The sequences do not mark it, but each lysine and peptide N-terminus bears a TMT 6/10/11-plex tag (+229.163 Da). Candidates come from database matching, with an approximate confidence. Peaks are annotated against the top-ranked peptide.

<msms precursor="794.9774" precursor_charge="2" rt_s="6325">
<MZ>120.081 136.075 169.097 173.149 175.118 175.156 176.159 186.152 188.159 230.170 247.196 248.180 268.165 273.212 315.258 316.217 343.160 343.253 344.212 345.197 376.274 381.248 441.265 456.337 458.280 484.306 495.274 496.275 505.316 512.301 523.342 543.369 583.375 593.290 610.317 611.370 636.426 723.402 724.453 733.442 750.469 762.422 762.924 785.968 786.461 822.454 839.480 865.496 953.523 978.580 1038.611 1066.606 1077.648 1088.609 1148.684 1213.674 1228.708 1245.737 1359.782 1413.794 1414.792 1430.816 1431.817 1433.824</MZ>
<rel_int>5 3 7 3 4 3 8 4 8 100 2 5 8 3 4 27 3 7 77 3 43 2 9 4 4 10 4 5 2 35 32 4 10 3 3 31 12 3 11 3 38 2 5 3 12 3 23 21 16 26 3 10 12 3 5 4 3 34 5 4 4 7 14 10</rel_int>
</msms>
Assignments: [(120.081, "imm F"), (169.097, "internal PA"), (230.170, "cleaved tag"), (268.165, "internal PAV"), (316.217, "a1"), (343.160, "internal LDN"), (344.212, "b1"), (376.274, "y1"), (381.248, "internal PAVL"), (441.265, "b2"), (484.306, "a3"), (495.274, "b3-NH3"), (496.275, "internal PAVLD"), (512.301, "b3"), (523.342, "y2"), (583.375, "a4"), (610.317, "internal PAVLDN"), (611.370, "b4"), (636.426, "y3"), (724.453, "b5"), (733.442, "y4-NH3"), (750.469, "y4"), (785.968, "prec-H2O 2+"), (786.461, "prec-NH3 2+"), (822.454, "b6-NH3"), (839.480, "b6"), (865.496, "y5"), (953.523, "b7"), (978.580, "y6"), (1038.611, "a8"), (1066.606, "b8"), (1077.648, "y7"), (1148.684, "y8"), (1213.674, "b9"), (1228.708, "y9-NH3"), (1245.737, "y9")]
Assignment: NPAVLDNLFK
Certainty: 99%
Modified residues: only the fixed ones
Share of listed intensity explained: 83%
From protein: RNA polymerase II-associated protein 3 (spag, Q86PC1)

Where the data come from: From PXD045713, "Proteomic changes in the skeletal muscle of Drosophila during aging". Taxon: Drosophila melanogaster. Sample details: run type: fraction series; strain: w1118; material: thorax (skeletal muscle), male; mixed conditions: age 1 week and 8 weeks; fraction: 5. enzyme=trypsin. The spectra come from Orbitrap Fusion, and fragmentation was by HCD.